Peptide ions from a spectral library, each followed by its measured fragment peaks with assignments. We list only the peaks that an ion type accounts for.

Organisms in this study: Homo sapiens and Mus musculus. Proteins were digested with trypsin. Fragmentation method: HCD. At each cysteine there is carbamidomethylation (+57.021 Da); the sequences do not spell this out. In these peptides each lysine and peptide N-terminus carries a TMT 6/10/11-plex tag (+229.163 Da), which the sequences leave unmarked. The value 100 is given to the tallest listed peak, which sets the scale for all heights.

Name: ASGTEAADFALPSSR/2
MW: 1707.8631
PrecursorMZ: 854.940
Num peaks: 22
120.080 6 immonium F
158.092 4 y1-NH3
175.119 13 y1
230.170 100 cleaved tag
262.152 4 y2
273.212 9 a1
301.207 11 b1
360.245 3 a2
388.239 5 b2
429.209 13 y4-NH3
445.260 3 b3
446.237 13 y4
546.308 5 b4
559.326 5 y5
630.357 3 y6
675.347 10 b5
746.387 6 b6
777.422 21 y7
932.448 16 b8
933.453 17 b8 isotope
1150.558 4 b10
1264.620 4 y12
Confidence in the match: near certain, 99%

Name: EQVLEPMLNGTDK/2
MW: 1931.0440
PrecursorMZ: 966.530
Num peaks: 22
228.133 3 internal QV
229.101 5 internal PM
230.170 100 cleaved tag
331.218 24 a1
359.213 40 b1
376.275 76 y1
459.277 14 a2
487.271 73 b2
491.301 9 y2
558.345 32 a3
586.340 59 b3
592.351 8 y3
649.373 28 y4
671.429 11 a4
699.424 47 b4
763.414 19 y5
800.468 14 a5
828.465 55 b5
1056.562 7 b7
1087.566 8 y8-NH3
1104.592 32 y8
1346.715 4 y10
Confidence in the match: near certain, 99%

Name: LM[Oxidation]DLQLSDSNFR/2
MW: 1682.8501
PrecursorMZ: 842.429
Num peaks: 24
120.081 5 immonium F
158.092 4 y1-NH3
175.119 24 y1
230.170 100 cleaved tag
305.161 10 y2-NH3
315.260 25 a1
322.187 6 y2
343.254 23 b1
419.203 5 y3-NH3
426.292 5 b2-CH4SO
523.262 52 y4
541.317 34 b3-CH4SO
605.315 8 b3
654.402 10 b4-CH4SO
725.321 5 y6
782.459 16 b5-CH4SO
810.431 89 parent-CH4SO^2+
838.399 4 y7
846.453 6 b5
966.459 4 y8
1079.545 29 y9
1097.597 14 b8-CH4SO
1194.568 7 y10
1277.606 19 y11-CH4SO
Confidence in the match: near certain, 99%

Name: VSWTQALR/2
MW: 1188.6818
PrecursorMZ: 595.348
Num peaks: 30
112.087 4 immonium R-NH3
158.092 15 y1-NH3
175.119 70 y1
185.128 5 internal AL
212.103 4 internal TQ-H2O
230.114 6 internal TQ
230.170 100 cleaved tag
271.176 14 y2-NH3
274.118 5 internal SW
288.203 4 y2
301.151 4 internal TQA
301.243 30 a1
329.238 32 b1
342.212 8 y3-NH3
359.240 5 y3
416.270 15 b2
487.299 6 y4
584.340 4 b3-H2O
586.344 15 parent-H2O^2+
588.343 10 y5
602.348 19 b3
685.384 10 b4-H2O
703.394 23 b4
774.420 11 y6
803.456 5 a5
813.454 8 b5-H2O
831.452 32 b5
861.452 47 y7
874.495 5 a6
902.487 36 b6
Confidence in the match: near certain, 99%

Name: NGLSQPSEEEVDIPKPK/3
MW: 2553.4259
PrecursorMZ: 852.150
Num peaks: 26
230.170 100 cleaved tag
296.124 7 internal PSE-H2O
314.134 5 internal PSE
344.212 9 b1
376.275 13 y1
401.234 14 b2
443.178 9 internal PSEE
455.318 14 y2-H2O
464.322 29 y4^2+
473.328 76 y2
486.324 11 a3
514.318 17 b3
520.865 17 y5^2+
572.218 6 internal PSEEE
583.338 4 b4-H2O
601.356 17 b4
701.413 12 a5
711.395 8 b5-H2O
729.408 46 b5
830.586 4 y3
913.496 7 b7
927.636 28 y4
1042.533 5 b8
1155.744 4 y6
1514.711 8 b12
1515.711 10 b12 isotope
Confidence in the match: near certain, 99%